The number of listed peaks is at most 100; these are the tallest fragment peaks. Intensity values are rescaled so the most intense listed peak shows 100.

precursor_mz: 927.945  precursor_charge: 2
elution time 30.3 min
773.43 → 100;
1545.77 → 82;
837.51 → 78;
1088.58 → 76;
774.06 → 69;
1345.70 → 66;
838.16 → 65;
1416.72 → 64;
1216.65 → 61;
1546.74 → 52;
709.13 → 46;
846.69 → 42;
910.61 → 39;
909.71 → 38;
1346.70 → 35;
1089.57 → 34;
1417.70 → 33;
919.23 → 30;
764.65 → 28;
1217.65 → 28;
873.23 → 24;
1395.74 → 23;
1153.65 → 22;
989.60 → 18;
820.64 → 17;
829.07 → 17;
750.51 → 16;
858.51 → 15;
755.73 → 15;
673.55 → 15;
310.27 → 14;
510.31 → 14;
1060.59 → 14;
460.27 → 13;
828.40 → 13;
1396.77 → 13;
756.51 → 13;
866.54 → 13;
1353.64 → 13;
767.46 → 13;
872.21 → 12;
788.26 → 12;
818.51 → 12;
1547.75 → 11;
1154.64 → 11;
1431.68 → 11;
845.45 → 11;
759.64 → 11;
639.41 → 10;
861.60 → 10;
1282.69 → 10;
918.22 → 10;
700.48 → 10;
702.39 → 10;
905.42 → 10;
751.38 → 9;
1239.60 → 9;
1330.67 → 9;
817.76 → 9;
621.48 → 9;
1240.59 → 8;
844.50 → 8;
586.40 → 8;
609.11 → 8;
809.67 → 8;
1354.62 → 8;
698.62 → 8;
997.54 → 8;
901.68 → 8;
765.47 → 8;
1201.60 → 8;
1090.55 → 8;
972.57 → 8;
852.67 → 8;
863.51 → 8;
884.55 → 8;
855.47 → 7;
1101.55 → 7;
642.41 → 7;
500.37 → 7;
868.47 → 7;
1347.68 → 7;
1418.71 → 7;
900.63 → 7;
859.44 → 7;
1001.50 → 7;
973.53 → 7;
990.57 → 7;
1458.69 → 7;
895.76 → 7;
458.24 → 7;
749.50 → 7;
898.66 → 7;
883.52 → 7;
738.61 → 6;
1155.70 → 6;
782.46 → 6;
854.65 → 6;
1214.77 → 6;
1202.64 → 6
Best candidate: SKEDIERMVQEAEKY (confidence 0.99)
PTMs: none | Molecular formula: C78H127N21O29S | Matched intensity: 58% | Measured neutral mass: 1853.875 Da | Order not shown by the fragments: E3-D4
Fragment matches: y2 = 310.27, b4 = 460.27, y4 = 510.31, y5 = 639.41, b11(2+) = 673.55, y11(2+) = 698.62, b6 = 702.39, b12(2+) = 709.13, y6-H2O = 749.50, y6 = 767.46, b13(2+) = 773.43, y13(2+) = 820.64, b14(2+) = 837.51, b7 = 858.51, b7 isotope = 859.44, y7 = 866.54, y14(2+) = 884.55, p-H2O(2+) = 919.23, b8-NH3 = 972.57, b8 = 989.60, b8 isotope = 990.57, y8 = 997.54, a9 = 1060.59, b9 = 1088.58, b9 isotope = 1089.57, y9 = 1153.65, y9 isotope = 1154.64, b10 = 1216.65, b10 isotope = 1217.65, y10 = 1282.69, b11 = 1345.70, b11 isotope = 1346.70, y11 = 1395.74, y11 isotope = 1396.77, b12 = 1416.72, b12 isotope = 1417.70, b13 = 1545.77, b13 isotope = 1546.74

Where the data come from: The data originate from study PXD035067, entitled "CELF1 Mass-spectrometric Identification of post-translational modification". The sample was sourced from Homo sapiens. Conditions of this sample: strain: MCF-10A; material: cells, GFP-CELF1 immunoprecipitate gel band; genotype: overexpression of GFP-tagged wild-type CELF1; extract: chymotrypsin digest. The protein sample was treated with chymotrypsin for digestion. Mass spectrometer: Orbitrap Fusion Lumos. Fragmentation method: CID. Fragment tolerance: 0.5 m/z.